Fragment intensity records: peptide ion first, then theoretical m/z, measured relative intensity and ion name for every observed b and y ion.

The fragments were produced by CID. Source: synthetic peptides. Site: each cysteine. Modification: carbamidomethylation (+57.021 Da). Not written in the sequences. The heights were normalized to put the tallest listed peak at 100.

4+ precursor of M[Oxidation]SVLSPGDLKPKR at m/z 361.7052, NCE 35
[134.094, 1] [y3^3+]
[152.111, 1] [y2^2+]
[175.119, 1] [y1]
[176.792, 1] [y4^3+]
[200.637, 1] [y3^2+]
[214.487, 1] [y5^3+]
[235.075, 2] [b2]
[252.829, 1] [y6^3+]
[264.684, 1] [y4^2+]
[303.214, 1] [y2]
[304.187, 100] [y8^3+]
[321.227, 8] [y5^2+]
[333.198, 8] [y9^3+]
[334.143, 6] [b3]
[370.893, 2] [y10^3+]
[378.740, 5] [y6^2+]
[400.267, 1] [y3]
[403.915, 1] [y11^3+]
[407.251, 18] [y7^2+]
[432.926, 1] [y12^3+]
[447.227, 15] [b4]
[455.777, 74] [y8^2+]
[499.293, 5] [y9^2+]
[528.362, 1] [y4]
[534.259, 6] [b5]
[555.835, 1] [y10^2+]
[571.300, 1] [b11^2+]
[605.369, 1] [y11^2+]
[631.312, 1] [b6]
[635.347, 1] [b12^2+]
[641.446, 1] [y5]
[688.333, 1] [b7]
[803.360, 1] [b8]
[916.444, 1] [b9]

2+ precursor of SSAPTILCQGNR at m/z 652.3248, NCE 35
[246.108, 1] [b3]
[289.162, 1] [y2]
[343.161, 1] [b4]
[346.183, 4] [y3]
[374.182, 1] [y6^2+]
[430.724, 1] [y7^2+]
[444.209, 2] [b5]
[474.242, 7] [y4]
[481.248, 1] [y8^2+]
[529.774, 100] [y9^2+]
[557.293, 10] [b6]
[565.293, 31] [y10^2+]
[608.809, 3] [y11^2+]
[634.273, 37] [y5]
[670.377, 3] [b7]
[747.357, 28] [y6]
[830.408, 2] [b8]
[860.441, 8] [y7]
[958.466, 2] [b9]
[961.488, 2] [y8]
[1015.488, 1] [b10]
[1058.541, 8] [y9]
[1129.531, 2] [b11]
[1129.578, 2] [y10]

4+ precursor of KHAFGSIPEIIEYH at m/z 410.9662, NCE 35
[156.077, 5] [y1]
[162.094, 1] [b4^3+]
[169.103, 1] [b3^2+]
[181.101, 1] [b5^3+]
[210.112, 1] [b6^3+]
[224.595, 1] [y3^2+]
[242.637, 1] [b4^2+]
[266.161, 1] [b2]
[271.148, 1] [b5^2+]
[280.157, 2] [b8^3+]
[281.137, 31] [y4^2+]
[314.664, 1] [b6^2+]
[319.140, 4] [y2]
[323.171, 9] [b9^3+]
[337.679, 15] [y5^2+]
[360.866, 8] [b10^3+]
[371.206, 9] [b7^2+]
[398.561, 27] [b11^3+]
[402.200, 12] [y6^2+]
[419.732, 6] [b8^2+]
[441.575, 4] [b12^3+]
[448.183, 29] [y3]
[450.727, 3] [y7^2+]
[484.253, 100] [b9^2+]
[484.267, 100] [b4]
[495.929, 3] [b13^3+]
[504.921, 2] [y13^3+]
[507.269, 2] [y8^2+]
[540.795, 47] [b10^2+]
[541.288, 45] [b5]
[561.267, 34] [y4]
[579.295, 1] [y10^2+]
[597.338, 3] [b11^2+]
[628.320, 1] [b6]
[674.351, 6] [y5]
[688.348, 1] [y12^2+]
[741.404, 2] [b7]
[743.390, 1] [b13^2+]
[803.393, 1] [y6]
[900.446, 1] [y7]
[967.500, 1] [b9]
[1080.584, 1] [b10]

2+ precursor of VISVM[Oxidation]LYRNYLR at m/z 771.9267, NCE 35
[288.203, 24] [y2]
[300.192, 14] [b3]
[399.260, 15] [b4]
[451.266, 27] [y3]
[489.776, 2] [b8^2+]
[499.283, 24] [y7^2+]
[546.296, 18] [b5]
[565.309, 46] [y4]
[622.334, 24] [y9^2+]
[628.329, 14] [b10^2+]
[659.380, 43] [b6]
[721.410, 16] [y5]
[722.392, 40] [y11^2+]
[822.443, 4] [b7]
[884.474, 21] [y6]
[978.544, 36] [b8]
[997.558, 12] [y7]
[1092.587, 23] [b9]
[1144.593, 5] [y8]
[1243.662, 2] [y9]
[1255.650, 33] [b10]
[1368.734, 100] [b11]
[1443.778, 1] [y11]

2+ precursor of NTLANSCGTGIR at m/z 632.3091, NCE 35
[175.119, 1] [y1]
[216.098, 15] [b2]
[288.203, 3] [y2]
[329.182, 25] [b3]
[332.166, 1] [y6^2+]
[345.224, 18] [y3]
[375.682, 1] [y7^2+]
[400.219, 21] [b4]
[432.703, 2] [y8^2+]
[446.272, 7] [y4]
[468.222, 2] [y9^2+]
[503.294, 22] [y5]
[514.262, 9] [b5]
[524.764, 43] [y10^2+]
[575.288, 11] [y11^2+]
[601.294, 14] [b6]
[663.324, 27] [y6]
[750.356, 40] [y7]
[761.325, 4] [b7]
[818.346, 2] [b8]
[864.399, 88] [y8]
[919.394, 8] [b9]
[935.436, 100] [y9]
[976.415, 2] [b10]
[1048.520, 39] [y10]
[1089.499, 10] [b11]
[1149.568, 1] [y11]

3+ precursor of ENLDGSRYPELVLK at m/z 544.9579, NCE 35
[180.136, 1] [y3^2+]
[236.678, 1] [y4^2+]
[244.093, 2] [b2]
[260.197, 1] [y2]
[301.200, 1] [y5^2+]
[349.726, 25] [y6^2+]
[357.177, 1] [b3]
[359.265, 2] [y3]
[386.683, 1] [b7^2+]
[431.258, 5] [y7^2+]
[468.215, 1] [b8^2+]
[472.204, 3] [b4]
[472.349, 3] [y4]
[509.308, 13] [y8^2+]
[529.225, 1] [b5]
[552.824, 9] [y9^2+]
[581.335, 100] [y10^2+]
[601.392, 4] [y5]
[616.257, 1] [b6]
[637.804, 1] [b11^2+]
[638.848, 61] [y11^2+]
[687.338, 1] [b12^2+]
[695.390, 30] [y12^2+]
[698.445, 48] [y6]
[743.880, 1] [b13^2+]
[752.412, 1] [y13^2+]
[772.358, 1] [b7]
[861.508, 5] [y7]
[935.422, 1] [b8]
[1017.609, 1] [y8]
[1032.474, 1] [b9]
[1373.670, 1] [b12]

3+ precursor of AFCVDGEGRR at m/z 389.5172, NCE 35
[166.114, 1] [y2^2+]
[175.119, 1] [y1]
[194.624, 1] [y3^2+]
[219.113, 8] [b2]
[259.146, 1] [y4^2+]
[287.656, 6] [y5^2+]
[331.220, 1] [y2]
[345.170, 3] [y6^2+]
[379.143, 4] [b3]
[394.704, 9] [y7^2+]
[474.719, 100] [y8^2+]
[478.212, 1] [b4]
[496.716, 1] [b9^2+]
[517.284, 1] [y4]
[548.254, 3] [y9^2+]
[574.306, 1] [y5]
[593.239, 1] [b5]
[650.260, 1] [b6]
[689.333, 1] [y6]
[779.303, 1] [b7]
[788.401, 1] [y7]